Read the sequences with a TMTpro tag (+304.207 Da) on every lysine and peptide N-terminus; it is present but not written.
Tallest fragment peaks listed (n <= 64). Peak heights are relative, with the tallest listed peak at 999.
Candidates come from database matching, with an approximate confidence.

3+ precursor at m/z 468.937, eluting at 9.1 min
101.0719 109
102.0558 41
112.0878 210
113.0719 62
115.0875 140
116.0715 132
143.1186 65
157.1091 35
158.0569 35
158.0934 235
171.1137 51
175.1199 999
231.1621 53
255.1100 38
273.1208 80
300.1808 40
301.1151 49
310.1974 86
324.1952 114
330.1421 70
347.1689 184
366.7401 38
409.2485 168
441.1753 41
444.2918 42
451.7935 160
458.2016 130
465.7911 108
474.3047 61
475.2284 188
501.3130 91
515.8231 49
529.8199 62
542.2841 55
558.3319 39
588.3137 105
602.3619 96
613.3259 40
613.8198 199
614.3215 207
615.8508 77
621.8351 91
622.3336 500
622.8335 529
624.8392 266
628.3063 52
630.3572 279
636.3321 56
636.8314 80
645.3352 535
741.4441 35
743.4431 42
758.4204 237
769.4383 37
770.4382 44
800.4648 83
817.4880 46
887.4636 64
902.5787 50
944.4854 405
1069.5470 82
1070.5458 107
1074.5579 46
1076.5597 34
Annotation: 175.1199 [y1 +R] | 347.1689 [y3 +GD] | 475.2284 [y4 +Q] | 588.3137 [y5 +L] | 645.3352 [y6 +G] | 758.4204 [y7 +I] | 887.4636 [y8 +E] | 944.4854 [y9 +G] | 231.1621 [b1++ +R] | 324.1952 [b3++ +GE] | 817.4880 [b5 +IG] | 409.2485 [b5++] | 465.7911 [b6++ +L] | 529.8199 [b7++ +Q] | 558.3319 [b8++ +G] | 615.8508 [b9++ +D] | 157.1091 [y1-H2O] | 158.0934 [y1-NH3] | 273.1208 [y2-NH3] | 330.1421 [y3-NH3] | 458.2016 [y4-NH3] | 628.3063 [y6-NH3] | 501.3130 [b2-NH3] | 630.3572 [b3-NH3] | 743.4431 [b4-NH3] | 800.4648 [b5-NH3] | 143.1186 [int(IG-CO)] | 171.1137 [int(IG)] | 301.1151 [int(QGD)] | 101.0719 [imm Q] | 102.0558 [imm E] | 112.0878 [imm R-NH3]
Sequences that fit: {"RGEIGLQGDR": "very strong, 99%"}
Chemical formula: C52[13C]7H102N18[15N]2O19 | Theoretical neutral mass: 1403.7806 Da | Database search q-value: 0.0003 | Protein: Collagen alpha-5(VI) chain (Col6a5, A6H584) | Measured neutral mass: 1403.789 Da | Stretches of unproven order: none

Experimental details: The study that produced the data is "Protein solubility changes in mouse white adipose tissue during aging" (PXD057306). The analysed material came from Mus musculus. The peptides result from digestion with trypsin. Precursors were fragmented using HCD; instrument: Q Exactive HF.